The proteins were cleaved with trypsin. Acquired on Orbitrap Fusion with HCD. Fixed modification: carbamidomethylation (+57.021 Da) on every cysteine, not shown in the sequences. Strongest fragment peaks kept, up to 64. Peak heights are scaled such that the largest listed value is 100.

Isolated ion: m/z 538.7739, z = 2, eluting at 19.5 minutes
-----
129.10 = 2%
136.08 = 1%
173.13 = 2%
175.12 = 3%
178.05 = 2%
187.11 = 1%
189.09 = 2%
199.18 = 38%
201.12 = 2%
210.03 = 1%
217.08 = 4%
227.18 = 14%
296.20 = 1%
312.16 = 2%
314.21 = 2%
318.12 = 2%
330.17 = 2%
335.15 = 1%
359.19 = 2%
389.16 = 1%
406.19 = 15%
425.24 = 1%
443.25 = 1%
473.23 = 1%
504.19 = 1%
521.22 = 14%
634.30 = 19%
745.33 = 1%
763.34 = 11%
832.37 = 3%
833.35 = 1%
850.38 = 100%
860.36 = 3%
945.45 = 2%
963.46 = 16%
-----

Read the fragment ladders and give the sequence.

Precursor m/z 538.7739 at 2+ works out to 1075.533 Da neutral mass.

The y-ion series, read from the C-terminus, with a start of 19.018 (water plus a proton):
y1 175.12: +156.10 = R
y2 335.15: +160.03 = C(+57.02)
y3 406.19: +71.04 = A
y4 521.22: +115.03 = D
y5 634.30: +113.08 = L/I
y6 763.34: +129.04 = E
y7 850.38: +87.04 = S
y8 963.46: +113.08 = L/I
Gap from the last y ion to MH+: 113.08 = L/I

With a proton (1.007) as the starting point, the b ladder from the N-terminus reads:
b2 227.18: +226.17 = a gap consistent with L/I + L/I
b3 314.21: +87.03 = S
b4 443.25: +129.04 = E

Match: ILSEIDACR, calculated mass 1075.533 Da. The masses do not tell L from I, so that choice is not read from the ladders.

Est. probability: 99%
Marked peaks: 173.13 is int. LS-28; 175.12 is y1; 189.09 is int. SE-28; 199.18 is a2; 201.12 is int. LS; 217.08 is int. SE; 227.18 is b2; 296.20 is b3-18; 312.16 is int. LSE-18; 314.21 is b3; 318.12 is y2-17; 330.17 is int. LSE; 335.15 is y2; 389.16 is y3-17; 406.19 is y3; 425.24 is b4-18; 443.25 is b4; 473.23 is y8-18^2+; 504.19 is y4-17; 521.22 is y4; 634.30 is y5; 745.33 is y6-18; 763.34 is y6; 832.37 is y7-18; 833.35 is y7-17; 850.38 is y7; 945.45 is y8-18; 963.46 is y8